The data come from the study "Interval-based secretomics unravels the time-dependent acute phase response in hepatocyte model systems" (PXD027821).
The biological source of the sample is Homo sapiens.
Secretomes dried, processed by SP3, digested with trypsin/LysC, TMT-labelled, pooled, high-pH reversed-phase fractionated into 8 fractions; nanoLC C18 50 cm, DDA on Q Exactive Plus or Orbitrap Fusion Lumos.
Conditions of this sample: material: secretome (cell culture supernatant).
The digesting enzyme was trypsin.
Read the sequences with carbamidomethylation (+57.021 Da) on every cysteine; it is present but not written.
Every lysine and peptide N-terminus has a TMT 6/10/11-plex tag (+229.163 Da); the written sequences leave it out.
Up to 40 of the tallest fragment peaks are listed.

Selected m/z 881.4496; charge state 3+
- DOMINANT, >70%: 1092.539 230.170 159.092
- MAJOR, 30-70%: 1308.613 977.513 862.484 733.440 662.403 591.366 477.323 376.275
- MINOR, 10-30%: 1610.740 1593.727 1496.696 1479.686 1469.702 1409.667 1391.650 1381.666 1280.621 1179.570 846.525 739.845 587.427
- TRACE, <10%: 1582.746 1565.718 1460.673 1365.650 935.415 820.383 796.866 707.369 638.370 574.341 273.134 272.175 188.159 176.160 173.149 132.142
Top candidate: KCDDDSETSNWIAANTK
ID confidence: 0.99
Alternative assignments: -
Modifications: only the fixed ones; Calculated monoisotopic mass: 2641.3262 Da; Explained intensity: 84%; Bond coverage: 15 of 16; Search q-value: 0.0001; Taxon: Homo sapiens; Residues whose order the peaks leave open: C2-D3
Marked peaks: 159.09 is W immonium, 230.17 is intact tag, 376.28 is y1, 477.32 is y2, 574.34 is y3-NH3, 587.43 is b1, 591.37 is y3, 662.40 is y4, 733.44 is y5, 739.85 is b9-H2O++, 796.87 is b10-H2O++, 846.53 is y6, 862.48 is b3, 977.51 is b4, 1092.54 is b5, 1179.57 is b6, 1280.62 is a7, 1308.61 is b7, 1381.67 is a8, 1391.65 is b8-H2O, 1409.67 is b8, 1496.70 is b9, 1582.75 is a10, 1610.74 is b10